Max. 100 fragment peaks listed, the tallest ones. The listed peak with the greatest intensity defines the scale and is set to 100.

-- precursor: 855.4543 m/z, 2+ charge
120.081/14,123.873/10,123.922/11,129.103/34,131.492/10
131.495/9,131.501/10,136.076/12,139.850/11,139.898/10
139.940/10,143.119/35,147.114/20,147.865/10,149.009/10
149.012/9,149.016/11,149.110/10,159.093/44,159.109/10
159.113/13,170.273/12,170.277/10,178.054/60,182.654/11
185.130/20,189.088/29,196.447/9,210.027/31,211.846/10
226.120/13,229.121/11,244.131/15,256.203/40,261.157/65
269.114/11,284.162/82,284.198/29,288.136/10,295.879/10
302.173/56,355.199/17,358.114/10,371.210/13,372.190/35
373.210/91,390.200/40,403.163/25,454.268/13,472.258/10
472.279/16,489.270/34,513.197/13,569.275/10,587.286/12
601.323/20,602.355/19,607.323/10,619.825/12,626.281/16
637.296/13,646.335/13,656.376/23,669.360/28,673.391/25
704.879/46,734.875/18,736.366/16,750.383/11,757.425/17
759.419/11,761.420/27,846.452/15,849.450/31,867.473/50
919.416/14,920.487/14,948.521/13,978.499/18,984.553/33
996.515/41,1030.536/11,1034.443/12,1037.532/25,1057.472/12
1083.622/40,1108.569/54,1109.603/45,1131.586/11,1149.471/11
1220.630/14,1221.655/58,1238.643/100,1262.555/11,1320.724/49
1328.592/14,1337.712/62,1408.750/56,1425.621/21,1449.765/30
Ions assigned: 147.114 (y1+), 261.157 (y2+), 390.200 (y3+), 489.270 (y4+), 602.355 (y5+), 673.391 (y6+), 867.473 (y7+), 996.515 (y8+), 1109.603 (y9+), 1238.643 (y10+), 619.825 (y10++), 1337.712 (y11+), 669.360 (y11++), 1408.750 (y12+), 704.879 (y12++), 761.420 (y13++), 189.088 (b2+), 302.173 (b3+), 373.210 (b4+), 472.279 (b5+), 601.323 (b6+), 1037.532 (b9+), 1108.569 (b10+), 1221.655 (b11+), 1320.724 (b12+), 1449.765 (b13+), 129.103 (y1-H2O+), 244.131 (y2-NH3+), 372.190 (y3-H2O+), 978.499 (y8-H2O+), 1220.630 (y10-H2O+), 284.162 (b3-H2O+), 355.199 (b4-H2O+), 454.268 (b5-H2O+), 846.452 (parent-H2O++), 185.130 (IA internal), 229.121 (VE internal), 284.198 (IAV internal)
Putative IDs:
  STIAVELEH(+57.02)ALVENK: 90%
Modified residues: carbamidomethylation on H9
Mass error: -3.2 ppm
Observed mass: 1708.894 Da
Residues the ladder does not order: S1-T2

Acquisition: Sample: Candidatus Kuenenia stuttgartensis. Experimental condition: run type: fraction series; strain: CSTR1; material: cell extract; extract: size exclusion fraction F18 (0.5 mL); fraction: F18. Digestion: trypsin. Run on Orbitrap Fusion, fragmented with HCD.